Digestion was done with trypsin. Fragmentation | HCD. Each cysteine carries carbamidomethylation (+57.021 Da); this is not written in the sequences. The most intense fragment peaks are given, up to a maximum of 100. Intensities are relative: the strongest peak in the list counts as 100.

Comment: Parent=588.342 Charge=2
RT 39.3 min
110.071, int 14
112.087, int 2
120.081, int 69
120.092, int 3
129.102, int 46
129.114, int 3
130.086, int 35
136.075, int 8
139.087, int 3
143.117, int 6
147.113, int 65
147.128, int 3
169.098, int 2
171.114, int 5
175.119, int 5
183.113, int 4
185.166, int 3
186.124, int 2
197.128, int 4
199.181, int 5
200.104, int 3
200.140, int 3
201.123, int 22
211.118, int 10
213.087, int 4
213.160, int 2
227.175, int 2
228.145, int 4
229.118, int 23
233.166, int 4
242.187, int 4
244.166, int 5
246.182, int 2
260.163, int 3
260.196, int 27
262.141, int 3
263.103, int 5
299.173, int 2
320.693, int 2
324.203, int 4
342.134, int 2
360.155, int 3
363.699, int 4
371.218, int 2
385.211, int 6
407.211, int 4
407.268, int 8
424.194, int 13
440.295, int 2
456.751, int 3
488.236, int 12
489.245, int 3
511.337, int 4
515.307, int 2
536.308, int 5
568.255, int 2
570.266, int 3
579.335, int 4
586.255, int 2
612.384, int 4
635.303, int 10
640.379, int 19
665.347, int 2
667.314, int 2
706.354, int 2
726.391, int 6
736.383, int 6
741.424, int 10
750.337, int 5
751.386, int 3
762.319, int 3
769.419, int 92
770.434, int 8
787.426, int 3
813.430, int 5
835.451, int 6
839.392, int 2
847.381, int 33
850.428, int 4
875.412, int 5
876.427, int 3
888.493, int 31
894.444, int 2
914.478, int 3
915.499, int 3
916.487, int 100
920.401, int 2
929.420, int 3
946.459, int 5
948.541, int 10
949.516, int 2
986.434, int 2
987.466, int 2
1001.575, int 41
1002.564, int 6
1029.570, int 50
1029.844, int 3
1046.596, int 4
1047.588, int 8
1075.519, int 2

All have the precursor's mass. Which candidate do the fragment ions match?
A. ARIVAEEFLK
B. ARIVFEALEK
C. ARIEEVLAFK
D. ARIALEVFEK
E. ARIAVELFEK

A - ARIVAEEFLK. How many b and y ions match? 17 for A, 7 for B, 5 for C, 5 for D and 10 for E.

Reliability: 0.99
Annotation: 112.087 -> imm(R-17), 120.081 -> imm(F), 129.102 -> y1-18, 129.114 -> imm(R), 130.086 -> y1-17, 143.117 -> int VA-28, 147.113 -> y1, 171.114 -> int VA, 185.166 -> int IV-28, 211.118 -> b2-17, 213.160 -> int IV, 228.145 -> b2, 242.187 -> y2-18, 260.196 -> y2, 320.693 -> b6^2+, 324.203 -> b3-17, 385.211 -> b7^2+, 407.268 -> y3, 440.295 -> b4, 511.337 -> b5, 536.308 -> y4, 579.335 -> precursor-18^2+, 612.384 -> a6, 640.379 -> b6, 665.347 -> y5, 736.383 -> y6, 741.424 -> a7, 769.419 -> b7, 835.451 -> y7, 888.493 -> a8, 916.487 -> b8, 948.541 -> y8, 1001.575 -> a9, 1029.570 -> b9